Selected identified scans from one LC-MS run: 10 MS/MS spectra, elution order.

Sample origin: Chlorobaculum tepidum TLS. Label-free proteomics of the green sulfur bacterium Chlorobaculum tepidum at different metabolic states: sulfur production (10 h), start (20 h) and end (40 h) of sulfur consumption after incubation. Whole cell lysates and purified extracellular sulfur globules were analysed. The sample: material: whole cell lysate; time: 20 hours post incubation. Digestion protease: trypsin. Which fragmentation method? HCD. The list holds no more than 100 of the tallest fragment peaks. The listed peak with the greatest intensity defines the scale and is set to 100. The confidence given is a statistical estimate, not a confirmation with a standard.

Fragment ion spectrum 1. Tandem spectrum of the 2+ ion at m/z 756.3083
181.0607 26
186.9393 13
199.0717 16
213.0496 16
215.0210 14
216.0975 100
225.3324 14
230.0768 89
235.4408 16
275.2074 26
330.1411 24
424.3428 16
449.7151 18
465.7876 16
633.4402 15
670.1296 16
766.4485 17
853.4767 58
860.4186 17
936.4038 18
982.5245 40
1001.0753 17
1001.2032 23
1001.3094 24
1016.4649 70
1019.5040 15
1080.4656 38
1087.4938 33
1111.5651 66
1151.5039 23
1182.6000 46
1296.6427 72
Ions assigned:
936.4038  y7
1080.4656  y9 +GS
1151.5039  y10 +A
230.0768  b2 +DN
1016.4649  y9-CH4SO
213.0496  b2-NH3
Peptide candidates:
1. DNMAGSEEEM(+15.99)VQR (confidence 90%)

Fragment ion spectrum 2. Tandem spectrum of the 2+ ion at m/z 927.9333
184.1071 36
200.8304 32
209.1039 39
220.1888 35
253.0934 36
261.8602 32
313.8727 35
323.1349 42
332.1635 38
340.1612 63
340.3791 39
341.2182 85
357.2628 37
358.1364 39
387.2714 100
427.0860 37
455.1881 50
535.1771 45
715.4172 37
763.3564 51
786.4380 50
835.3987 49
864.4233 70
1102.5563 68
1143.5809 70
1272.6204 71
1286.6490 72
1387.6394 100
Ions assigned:
835.3987  y7
1102.5563  y10 +PAV
1286.6490  y12 +PS
340.1612  b3 +NPQ
323.1349  b3-NH3
184.1071  a2
358.1364  int(QND)
455.1881  int(PQND)
Peptide candidates:
1. NPQNDPSPAVSLNDQMK (confidence 90%)

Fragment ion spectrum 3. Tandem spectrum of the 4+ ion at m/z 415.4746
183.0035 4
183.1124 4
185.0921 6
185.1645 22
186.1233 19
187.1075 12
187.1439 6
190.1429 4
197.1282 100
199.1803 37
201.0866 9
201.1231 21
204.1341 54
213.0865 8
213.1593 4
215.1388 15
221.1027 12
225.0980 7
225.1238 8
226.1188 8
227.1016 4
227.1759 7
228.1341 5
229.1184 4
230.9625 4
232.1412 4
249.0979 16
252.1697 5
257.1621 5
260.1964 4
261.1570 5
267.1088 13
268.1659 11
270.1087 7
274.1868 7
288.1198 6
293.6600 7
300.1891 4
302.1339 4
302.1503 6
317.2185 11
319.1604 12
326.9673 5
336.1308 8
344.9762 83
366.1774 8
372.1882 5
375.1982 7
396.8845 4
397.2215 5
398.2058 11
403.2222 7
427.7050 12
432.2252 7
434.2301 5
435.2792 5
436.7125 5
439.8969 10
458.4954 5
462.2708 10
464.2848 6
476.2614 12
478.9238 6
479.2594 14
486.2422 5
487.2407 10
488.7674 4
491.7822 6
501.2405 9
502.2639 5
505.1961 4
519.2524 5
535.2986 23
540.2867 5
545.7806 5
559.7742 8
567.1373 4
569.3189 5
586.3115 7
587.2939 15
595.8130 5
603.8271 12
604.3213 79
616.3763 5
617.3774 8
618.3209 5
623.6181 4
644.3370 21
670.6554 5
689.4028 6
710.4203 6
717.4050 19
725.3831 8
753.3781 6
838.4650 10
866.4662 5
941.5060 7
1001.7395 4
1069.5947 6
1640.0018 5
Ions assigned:
204.1341  y2 +GK
317.2185  y3 +L
464.2848  y4 +F
689.4028  y6 +PQ
491.7822  y8++ +HR
1069.5947  y9 +S
535.2986  y9++
603.8271  y10++ +H
478.9238  y12+++ +VE
225.1238  b2 +(-17.03)-QI
186.1233  y2-H2O
187.1075  y2-NH3
300.1891  y3-NH3
197.1282  a2
366.1774  int(VEH)
479.2594  int(IVEH)
Peptide candidates:
1. (-17.03)-QIVEHSHRPQFLGK (confidence 99%)

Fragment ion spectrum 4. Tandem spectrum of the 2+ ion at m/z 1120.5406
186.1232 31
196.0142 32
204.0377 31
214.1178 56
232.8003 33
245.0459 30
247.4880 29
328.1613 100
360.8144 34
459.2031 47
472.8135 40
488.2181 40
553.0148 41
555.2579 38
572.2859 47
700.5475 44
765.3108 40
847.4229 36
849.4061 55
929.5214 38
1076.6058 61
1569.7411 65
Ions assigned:
849.4061  y9
1569.7411  y15
214.1178  b2 +NV
328.1613  b3 +N
459.2031  b4 +M
572.2859  b5 +L
555.2579  b5-NH3
186.1232  a2
Peptide candidates:
1. NVNMLVLDTEVYSNTGGQASK (confidence 90%)

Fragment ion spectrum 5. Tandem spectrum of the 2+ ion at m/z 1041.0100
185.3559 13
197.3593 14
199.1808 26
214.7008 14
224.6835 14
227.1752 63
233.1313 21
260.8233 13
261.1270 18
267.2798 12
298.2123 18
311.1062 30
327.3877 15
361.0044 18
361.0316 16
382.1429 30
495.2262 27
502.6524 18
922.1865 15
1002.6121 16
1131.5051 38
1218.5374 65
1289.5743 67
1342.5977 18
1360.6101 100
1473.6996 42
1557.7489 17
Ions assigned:
1131.5051  y10
1218.5374  y11 +S
1289.5743  y12 +A
1360.6101  y13 +A
1473.6996  y14 +I
227.1752  b2 +IL
298.2123  b3 +A
1342.5977  y13-H2O
199.1808  a2
233.1313  int(M(+15.99)I-CO)
261.1270  int(M(+15.99)I)
311.1062  int(YM(+15.99))
382.1429  int(AYM(+15.99))
495.2262  int(LAYM(+15.99))
Peptide candidates:
1. ILAYM(+15.99)IAASSEYFGTNTGR (confidence 90%)

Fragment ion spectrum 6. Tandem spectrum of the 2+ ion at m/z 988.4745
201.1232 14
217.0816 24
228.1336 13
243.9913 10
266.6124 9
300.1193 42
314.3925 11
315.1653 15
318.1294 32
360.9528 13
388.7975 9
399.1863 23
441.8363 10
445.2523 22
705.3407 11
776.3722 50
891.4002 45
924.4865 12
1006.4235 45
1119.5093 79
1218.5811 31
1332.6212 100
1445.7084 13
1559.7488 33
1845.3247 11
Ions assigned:
445.2523  y4
705.3407  y6 +ME
776.3722  y7 +A
891.4002  y8 +D
1006.4235  y9 +D
1119.5093  y10 +L
1218.5811  y11 +V
1332.6212  y12 +N
1445.7084  y13 +I
1559.7488  y14 +N
217.0816  b2 +SE
318.1294  b3 +T
300.1193  b3-H2O
399.1863  b4-H2O
201.1232  int(TV)
228.1336  int(NI)
315.1653  int(TVN)
Peptide candidates:
1. SETVNINVLDDAMEAQAR (confidence 99%)

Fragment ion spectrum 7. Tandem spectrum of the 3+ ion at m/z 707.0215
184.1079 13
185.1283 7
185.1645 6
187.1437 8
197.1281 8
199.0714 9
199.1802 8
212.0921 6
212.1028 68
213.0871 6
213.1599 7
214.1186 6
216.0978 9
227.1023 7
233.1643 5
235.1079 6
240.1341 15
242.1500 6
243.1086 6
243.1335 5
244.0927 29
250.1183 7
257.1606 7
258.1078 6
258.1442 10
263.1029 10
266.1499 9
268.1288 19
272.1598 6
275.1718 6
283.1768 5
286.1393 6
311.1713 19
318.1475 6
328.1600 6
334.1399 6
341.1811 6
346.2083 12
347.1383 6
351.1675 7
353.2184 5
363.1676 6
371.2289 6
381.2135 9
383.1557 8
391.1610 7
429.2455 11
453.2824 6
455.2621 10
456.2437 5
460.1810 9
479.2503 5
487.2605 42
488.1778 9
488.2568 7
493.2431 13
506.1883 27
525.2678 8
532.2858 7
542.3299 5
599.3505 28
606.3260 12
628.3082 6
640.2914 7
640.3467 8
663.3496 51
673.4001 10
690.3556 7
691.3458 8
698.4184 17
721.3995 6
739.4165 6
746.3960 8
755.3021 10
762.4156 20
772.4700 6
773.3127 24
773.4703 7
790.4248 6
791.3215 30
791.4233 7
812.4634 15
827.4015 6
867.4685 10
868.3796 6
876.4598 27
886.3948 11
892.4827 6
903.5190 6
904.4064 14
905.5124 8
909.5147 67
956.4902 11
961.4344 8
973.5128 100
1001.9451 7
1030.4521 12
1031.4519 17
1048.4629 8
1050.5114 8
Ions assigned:
275.1718  y2 +QK
346.2083  y3 +A
493.2431  y4 +M(+15.99)
606.3260  y5 +L
663.3496  y6 +G
762.4156  y7 +V
876.4598  y8 +N
973.5128  y9 +P
487.2605  y9++
243.1086  b3 +NGA
257.1606  y2-H2O
258.1442  y2-NH3
429.2455  y4-CH4SO
542.3299  y5-CH4SO
599.3505  y6-CH4SO
698.4184  y7-CH4SO
812.4634  y8-CH4SO
909.5147  y9-CH4SO
956.4902  y9-NH3
455.2621  y9-CH4SO++
488.1778  b5-NH3
773.3127  b8-NH3
886.3948  b9-NH3
1030.4521  b11-NH3
268.1288  int(PST-H2O)
272.1598  int(TIG)
286.1393  int(PST)
311.1713  int(VPN)
318.1475  int(GLM(+15.99))
334.1399  int(AFD)
341.1811  int(GSVP)
347.1383  int(M(+15.99)AQ)
391.1610  int(GAFD)
456.2437  int(PSTIG)
628.3082  int(PNVGLM(+15.99))
Peptide candidates:
1. NGAFDPSTIGSVPNVGLM(+15.99)AQK (confidence 90%)

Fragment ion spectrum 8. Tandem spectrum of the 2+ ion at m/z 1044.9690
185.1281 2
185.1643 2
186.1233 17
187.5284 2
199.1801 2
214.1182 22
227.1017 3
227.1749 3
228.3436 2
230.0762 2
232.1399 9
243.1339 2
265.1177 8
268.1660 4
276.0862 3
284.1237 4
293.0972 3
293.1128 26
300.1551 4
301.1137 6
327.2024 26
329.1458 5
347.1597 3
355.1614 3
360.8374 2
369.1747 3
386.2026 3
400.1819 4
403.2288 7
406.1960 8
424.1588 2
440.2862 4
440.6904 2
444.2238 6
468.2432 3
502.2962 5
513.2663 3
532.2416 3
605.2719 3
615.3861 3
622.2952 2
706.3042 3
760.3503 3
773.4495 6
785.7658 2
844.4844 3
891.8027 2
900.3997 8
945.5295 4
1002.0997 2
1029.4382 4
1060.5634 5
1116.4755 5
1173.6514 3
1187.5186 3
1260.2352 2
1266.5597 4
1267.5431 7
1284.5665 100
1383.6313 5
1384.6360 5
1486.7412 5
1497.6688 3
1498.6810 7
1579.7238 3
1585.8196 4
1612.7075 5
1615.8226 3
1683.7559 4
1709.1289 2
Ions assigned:
232.1399  y2 +GR
622.2952  y5 +NFE
900.3997  y7 +FM
1029.4382  y8 +E
1116.4755  y9 +S
1187.5186  y10 +A
1284.5665  y11 +P
1383.6313  y12 +V
1497.6688  y13 +N
1612.7075  y14 +D
1683.7559  y15 +A
293.1128  b2 +YE
406.1960  b3 +L
706.3042  b6 +ADN
605.2719  y5-NH3
1266.5597  y11-H2O
1267.5431  y11-NH3
265.1177  a2
185.1281  int(LA)
186.1233  int(NV-CO)
214.1182  int(NV)
230.0762  int(DN)
243.1339  int(EL)
268.1660  int(VPA)
300.1551  int(LAD)
301.1137  int(ADN)
329.1458  int(DNV)
400.1819  int(ADNV)
532.2416  int(PASEF)
1384.6360  y12 isotope
Peptide candidates:
1. YELADNVPASEFMNFEGR (confidence 99%)

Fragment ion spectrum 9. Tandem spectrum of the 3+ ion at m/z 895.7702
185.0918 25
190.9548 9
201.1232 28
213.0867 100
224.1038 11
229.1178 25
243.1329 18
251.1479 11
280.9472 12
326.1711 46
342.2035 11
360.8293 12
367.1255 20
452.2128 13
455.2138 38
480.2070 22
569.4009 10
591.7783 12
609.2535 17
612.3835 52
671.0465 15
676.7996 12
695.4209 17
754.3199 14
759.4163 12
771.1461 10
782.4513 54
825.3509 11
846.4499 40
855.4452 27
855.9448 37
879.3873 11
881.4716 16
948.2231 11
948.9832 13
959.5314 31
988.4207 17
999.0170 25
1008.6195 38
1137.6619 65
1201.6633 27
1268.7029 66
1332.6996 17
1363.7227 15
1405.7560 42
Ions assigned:
612.3835  y5
759.4163  y6 +M(+15.99)
846.4499  y7 +S
959.5314  y8 +I
1201.6633  y10 +EL
1332.6996  y11 +M
948.9832  y16++
695.4209  y6-CH4SO
782.4513  y7-CH4SO
1008.6195  y9-CH4SO
1137.6619  y10-CH4SO
1268.7029  y11-CH4SO
1405.7560  y12-CH4SO
367.1255  b4-NH3
480.2070  b5-NH3
609.2535  b6-NH3
326.1711  int(PDL)
455.2138  int(PDLE)
Peptide candidates:
1. GNPDLEYALDQHMELISM(+15.99)PQLVR (confidence 90%)

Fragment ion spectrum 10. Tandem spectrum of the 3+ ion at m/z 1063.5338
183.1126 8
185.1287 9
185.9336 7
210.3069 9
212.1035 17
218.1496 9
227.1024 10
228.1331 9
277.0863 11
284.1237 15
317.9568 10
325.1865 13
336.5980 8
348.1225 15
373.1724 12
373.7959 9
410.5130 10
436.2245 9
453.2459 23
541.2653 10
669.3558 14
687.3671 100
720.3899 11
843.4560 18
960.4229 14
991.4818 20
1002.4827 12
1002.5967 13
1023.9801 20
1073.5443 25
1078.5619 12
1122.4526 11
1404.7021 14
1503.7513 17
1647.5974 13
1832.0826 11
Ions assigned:
218.1496  y2 +AK
687.3671  y6
843.4560  y8 +GV
1073.5443  y10 +TE
1404.7021  y13 +SMI
1078.5619  y20++
373.1724  b4
669.3558  y6-H2O
284.1237  b3-H2O
185.1287  int(AL)
212.1035  int(PN)
227.1024  int(PE)
228.1331  int(NI)
277.0863  int(M(+15.99)E)
325.1865  int(PNI)
348.1225  int(AM(+15.99)E)
453.2459  int(PNIQ)
Peptide candidates:
1. ATEAAM(+15.99)EALESPNIQLVSMITEGVPEKDAK (confidence 90%)